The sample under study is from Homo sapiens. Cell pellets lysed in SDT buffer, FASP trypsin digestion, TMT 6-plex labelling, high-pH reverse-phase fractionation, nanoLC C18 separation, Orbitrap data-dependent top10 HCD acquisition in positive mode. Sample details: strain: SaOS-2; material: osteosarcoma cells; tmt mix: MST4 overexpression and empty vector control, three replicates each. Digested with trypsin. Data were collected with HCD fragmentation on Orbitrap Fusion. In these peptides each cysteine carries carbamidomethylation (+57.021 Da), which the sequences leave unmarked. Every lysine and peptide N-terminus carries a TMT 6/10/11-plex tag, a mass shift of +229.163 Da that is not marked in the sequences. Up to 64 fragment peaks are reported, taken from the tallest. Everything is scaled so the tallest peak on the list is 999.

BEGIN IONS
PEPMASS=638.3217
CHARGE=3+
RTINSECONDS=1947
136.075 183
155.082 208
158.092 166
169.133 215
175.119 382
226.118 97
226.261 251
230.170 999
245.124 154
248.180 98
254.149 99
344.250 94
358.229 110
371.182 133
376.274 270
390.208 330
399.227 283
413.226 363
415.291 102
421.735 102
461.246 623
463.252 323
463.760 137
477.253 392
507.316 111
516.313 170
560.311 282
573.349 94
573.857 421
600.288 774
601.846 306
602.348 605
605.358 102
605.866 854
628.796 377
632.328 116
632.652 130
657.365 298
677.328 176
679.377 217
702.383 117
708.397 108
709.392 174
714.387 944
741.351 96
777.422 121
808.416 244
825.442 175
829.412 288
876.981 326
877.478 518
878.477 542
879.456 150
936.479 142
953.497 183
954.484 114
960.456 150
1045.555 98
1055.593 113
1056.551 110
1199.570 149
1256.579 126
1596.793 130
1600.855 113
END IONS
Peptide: RFYEQMN(deam)GPVAGASR
Assignment confidence: 99%
Modifications: deamidation on N7
Elemental formula: C80[13C]4H130N23[15N]O25S
Calculated mass: 1911.9464 Da
Mass error: -1.6 ppm
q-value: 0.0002
Species: Homo sapiens
Neutral mass: 1911.943 Da
Peak annotations: immonium Y (136.075), internal-GP (155.082), y1-NH3 (158.092), y1 (175.119), tag ion (230.170), y2-NH3 (245.124), internal-GPV (254.149), y4 (390.208), b4++ (413.226), y5 (461.246), b5++ (477.253), b2-NH3 (516.313), y6 (560.311), b7++ (600.288), b8++ (628.796), parent-NH3+++ (632.652), y7 (657.365), b9++ (677.328), b3-NH3 (679.377), y8 (714.387), b4-NH3 (808.416), b4 (825.442), y9 (829.412), b5-NH3 (936.479), b5 (953.497), y10 (960.456), b7 (1199.570), b8 (1256.579)